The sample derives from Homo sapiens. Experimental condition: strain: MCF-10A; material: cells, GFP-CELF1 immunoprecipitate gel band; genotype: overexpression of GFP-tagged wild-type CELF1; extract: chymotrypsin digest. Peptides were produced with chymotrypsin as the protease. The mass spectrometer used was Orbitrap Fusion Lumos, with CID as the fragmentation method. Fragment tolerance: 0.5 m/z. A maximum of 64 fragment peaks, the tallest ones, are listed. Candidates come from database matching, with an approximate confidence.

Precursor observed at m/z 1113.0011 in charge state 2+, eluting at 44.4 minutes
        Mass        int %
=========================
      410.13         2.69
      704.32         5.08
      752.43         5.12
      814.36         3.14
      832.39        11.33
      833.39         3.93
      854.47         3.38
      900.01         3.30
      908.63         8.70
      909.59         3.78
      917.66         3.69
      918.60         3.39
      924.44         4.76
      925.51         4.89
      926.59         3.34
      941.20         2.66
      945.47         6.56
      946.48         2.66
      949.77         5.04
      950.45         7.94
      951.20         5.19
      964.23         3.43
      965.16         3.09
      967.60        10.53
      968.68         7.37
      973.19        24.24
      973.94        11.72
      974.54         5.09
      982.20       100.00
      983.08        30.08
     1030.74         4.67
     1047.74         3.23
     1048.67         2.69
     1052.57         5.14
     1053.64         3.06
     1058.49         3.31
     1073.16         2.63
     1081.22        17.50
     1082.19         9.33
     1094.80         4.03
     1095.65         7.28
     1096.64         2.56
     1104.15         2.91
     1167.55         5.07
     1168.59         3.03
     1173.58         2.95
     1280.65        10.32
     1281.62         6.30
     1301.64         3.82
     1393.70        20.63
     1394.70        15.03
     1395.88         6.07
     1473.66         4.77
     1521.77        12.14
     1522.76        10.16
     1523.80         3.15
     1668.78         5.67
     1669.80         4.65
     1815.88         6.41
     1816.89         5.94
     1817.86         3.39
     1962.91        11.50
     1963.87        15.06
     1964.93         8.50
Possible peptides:
  HLPQEFGDQDILQM[Oxidation]FM[Oxidation]PF: 50%
  HLPQEFGDQDLLQM[Oxidation]FM[Oxidation]PF: 50%
The sequence fits with Ile and with Leu.
Neutral mass: 2223.988 Da
What each peak is for the first candidate: y3 410.13 | y5 704.32 | y6 832.39 | y7 945.47 | y8 1058.49 | y9 1173.58 | y10 1301.64 | y12 1473.66 | b6 752.43 | b8 924.44 | b9 1052.57 | b10 1167.55 | b11 1280.65 | b12 1393.70 | b13 1521.77 | b14 1668.78 | b15 1815.88 | b15++ 908.63 | b16 1962.91 | b16++ 982.20 | y6-H2O 814.36 | b16-H2O++ 973.19 | precursor-H2O++ 1104.15 | y6 iso1 833.39 | y7 iso1 946.48 | b9 iso1 1053.64 | b10 iso1 1168.59 | b11 iso1 1281.62 | b12 iso1 1394.70 | b13 iso1 1522.76 | b14 iso1 1669.80 | b15 iso1 1816.89 | b16 iso1 1963.87